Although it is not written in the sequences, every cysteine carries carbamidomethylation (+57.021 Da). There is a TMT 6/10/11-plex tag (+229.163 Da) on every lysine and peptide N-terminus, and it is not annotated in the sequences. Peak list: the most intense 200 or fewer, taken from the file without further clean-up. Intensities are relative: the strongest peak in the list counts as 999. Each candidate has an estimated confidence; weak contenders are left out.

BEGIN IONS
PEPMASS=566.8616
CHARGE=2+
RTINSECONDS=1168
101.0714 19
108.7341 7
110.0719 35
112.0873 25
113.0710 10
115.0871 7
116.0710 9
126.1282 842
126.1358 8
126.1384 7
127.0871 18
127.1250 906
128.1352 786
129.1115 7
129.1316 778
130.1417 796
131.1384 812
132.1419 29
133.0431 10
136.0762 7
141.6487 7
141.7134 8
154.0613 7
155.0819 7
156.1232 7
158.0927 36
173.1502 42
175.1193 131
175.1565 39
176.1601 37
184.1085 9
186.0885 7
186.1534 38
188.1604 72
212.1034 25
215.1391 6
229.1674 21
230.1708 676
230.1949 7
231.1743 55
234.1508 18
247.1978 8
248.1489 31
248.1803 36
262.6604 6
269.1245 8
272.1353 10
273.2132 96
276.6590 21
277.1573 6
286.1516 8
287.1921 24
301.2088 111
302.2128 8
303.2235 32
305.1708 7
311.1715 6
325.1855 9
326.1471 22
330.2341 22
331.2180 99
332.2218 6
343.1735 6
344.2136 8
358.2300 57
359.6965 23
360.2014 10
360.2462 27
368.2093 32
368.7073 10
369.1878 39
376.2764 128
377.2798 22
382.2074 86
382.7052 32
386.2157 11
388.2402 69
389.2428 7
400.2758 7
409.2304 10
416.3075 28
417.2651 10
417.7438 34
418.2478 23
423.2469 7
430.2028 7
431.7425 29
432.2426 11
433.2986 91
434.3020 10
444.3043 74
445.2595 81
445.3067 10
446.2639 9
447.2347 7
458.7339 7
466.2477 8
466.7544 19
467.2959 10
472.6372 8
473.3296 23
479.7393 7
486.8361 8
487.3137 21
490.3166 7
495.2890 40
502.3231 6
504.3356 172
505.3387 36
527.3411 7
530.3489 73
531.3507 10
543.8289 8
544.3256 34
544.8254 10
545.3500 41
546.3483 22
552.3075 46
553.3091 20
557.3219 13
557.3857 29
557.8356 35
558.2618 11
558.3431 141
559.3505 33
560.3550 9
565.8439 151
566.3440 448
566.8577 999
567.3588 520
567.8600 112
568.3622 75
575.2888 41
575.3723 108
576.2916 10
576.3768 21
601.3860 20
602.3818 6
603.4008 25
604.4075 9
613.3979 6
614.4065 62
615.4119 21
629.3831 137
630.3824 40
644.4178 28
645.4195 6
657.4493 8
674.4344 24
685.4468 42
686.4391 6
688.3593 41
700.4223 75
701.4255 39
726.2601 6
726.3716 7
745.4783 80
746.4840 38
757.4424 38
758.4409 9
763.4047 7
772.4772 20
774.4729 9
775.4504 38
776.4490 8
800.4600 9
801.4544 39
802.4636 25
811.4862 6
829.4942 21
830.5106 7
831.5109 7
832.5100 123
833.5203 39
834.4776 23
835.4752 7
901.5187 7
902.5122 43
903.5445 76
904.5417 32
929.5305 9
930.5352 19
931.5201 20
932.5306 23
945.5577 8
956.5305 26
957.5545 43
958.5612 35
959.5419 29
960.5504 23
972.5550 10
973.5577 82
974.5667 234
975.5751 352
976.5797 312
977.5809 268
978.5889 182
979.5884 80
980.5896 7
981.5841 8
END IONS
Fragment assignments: reporter ion (126.13), reporter ion (126.14), reporter ion (127.13), reporter ion (128.14), reporter ion (129.13), reporter ion (130.14), reporter ion (131.14), reporter ion M+1 (132.14), tag ion (230.17), tag ion M+1 (231.17), a1 (273.21), b1 (301.21), b1 M+1 (302.21), a2 (360.25), y1 (376.28), y1 M+1 (377.28), b2 (388.24), b2 M+1 (389.24), a3 (417.27), y2 (433.30), y2 M+1 (434.30), b3 (445.26), b3 M+1 (446.26), y3-NH3 (487.31), y3 (504.34), y3 M+1 (505.34), a4 (530.35), a4 M+1 (531.35), b4 (558.34), b4 M+1 (559.35), b4 M+2 (560.36), p++ (566.86), p++ M+1 (567.36), p++ M+2 (567.86), p++ M+3 (568.36), y4 (575.37), y4 M+1 (576.38), a5 (601.39), b5 (629.38), b5 M+1 (630.38), b6 (700.42), b6 M+1 (701.43), y6 (745.48), y6 M+1 (746.48), b7 (757.44), b7 M+1 (758.44), y7 (832.51), y7 M+1 (833.52)
Candidates:
#1 ASGLAAGK (prob. 0.99)
Precursor error: +6.1 ppm; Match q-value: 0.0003; Protein: Trifunctional purine biosynthetic protein adenosine-3 (GART, P22102); Residues: 149-156; Measured neutral mass: 1131.709 Da

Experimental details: Organism: Homo sapiens. Conditions of this sample: run type: fraction series; material: synovial tissue; mixed groups: rheumatoid arthritis pools and osteoarthritis pools; extract: high pH reversed-phase peptide fraction. Cleaved with trypsin. Setup: Q Exactive, HCD.